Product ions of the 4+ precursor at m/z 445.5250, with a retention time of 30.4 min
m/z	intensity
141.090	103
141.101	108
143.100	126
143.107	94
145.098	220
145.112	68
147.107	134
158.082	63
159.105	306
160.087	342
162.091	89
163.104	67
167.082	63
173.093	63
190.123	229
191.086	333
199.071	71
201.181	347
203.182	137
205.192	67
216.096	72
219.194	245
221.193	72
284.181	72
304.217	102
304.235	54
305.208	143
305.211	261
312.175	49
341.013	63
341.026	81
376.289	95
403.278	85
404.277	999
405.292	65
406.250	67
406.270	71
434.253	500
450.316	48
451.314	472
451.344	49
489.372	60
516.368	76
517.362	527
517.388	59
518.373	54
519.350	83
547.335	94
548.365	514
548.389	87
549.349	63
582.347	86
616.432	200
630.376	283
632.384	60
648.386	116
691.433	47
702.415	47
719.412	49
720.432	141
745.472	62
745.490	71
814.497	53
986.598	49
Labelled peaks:
tag ion 305.21
a1 376.29
b1 404.28
y1 451.31
a2 489.37
b2 517.36
y2 548.37
b3 616.43
b4 745.47
b5-H2O 814.50
Ranked matches:
1. [iTRAQ8plex]-VIVESATNIPK[iTRAQ8plex] [very strong, 99%]
Modified residues: an iTRAQ 8-plex tag on the N-terminus and an iTRAQ 8-plex tag on K11
Precursor error: -3.0 ppm
Intensity explained: 34%
Cleavages seen: 6 of 10
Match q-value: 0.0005
Measured neutral mass: 1778.071 Da

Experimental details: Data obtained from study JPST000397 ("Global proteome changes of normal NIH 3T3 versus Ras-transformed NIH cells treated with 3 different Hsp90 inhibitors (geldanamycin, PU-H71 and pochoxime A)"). Sample source (organism): Mus musculus. Sample details: material: cultured fibroblast cells; time: 24 h treatment; medium: DMEM with 10% fetal bovine serum; mixed in run: normal NIH-3T3 and Ras-transformed NIH-3T3 cells treated with vehicle (DMSO), geldanamycin, PU-H71 or pochoxime A. For digestion, trypsin was used. What were the spectra measured on? TripleTOF 5600.